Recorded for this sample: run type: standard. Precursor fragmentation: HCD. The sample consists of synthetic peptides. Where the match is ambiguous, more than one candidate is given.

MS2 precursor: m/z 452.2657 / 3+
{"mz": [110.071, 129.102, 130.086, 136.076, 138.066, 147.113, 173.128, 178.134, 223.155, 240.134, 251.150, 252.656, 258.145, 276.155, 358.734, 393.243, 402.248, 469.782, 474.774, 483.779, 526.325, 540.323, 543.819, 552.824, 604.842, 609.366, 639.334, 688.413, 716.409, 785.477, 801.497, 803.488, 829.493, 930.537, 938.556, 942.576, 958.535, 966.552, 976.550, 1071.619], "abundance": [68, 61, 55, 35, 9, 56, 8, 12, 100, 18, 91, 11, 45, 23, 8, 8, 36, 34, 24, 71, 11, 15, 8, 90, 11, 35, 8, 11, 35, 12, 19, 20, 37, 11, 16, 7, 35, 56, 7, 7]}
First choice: HLPRIVSYIEK (secure, 99%)
Formula: C63H103N17O16 | Calculated mass: 1353.7769 Da | Bonds covered: 8 of 10
Peak labels:
* 147.113 = y1 +K
* 276.155 = y2 +E
* 639.334 = y5 +SYI
* 552.824 = y9++
* 609.366 = y10++ +L
* 251.150 = b2 +HL
* 252.656 = b4++ +PR
* 358.734 = b6++ +IV
* 803.488 = b7 +S
* 402.248 = b7++
* 966.552 = b8 +Y
* 483.779 = b8++
* 540.323 = b9++ +I
* 604.842 = b10++ +E
* 129.102 = y1-H2O
* 130.086 = y1-NH3
* 258.145 = y2-H2O
* 543.819 = y9-H2O++
* 785.477 = b7-H2O
* 393.243 = b7-H2O++
* 474.774 = b8-H2O++
* 223.155 = a2
* 938.556 = a8
* 716.409 = internal PRIVSY
* 110.071 = imm. H
* 136.076 = imm. Y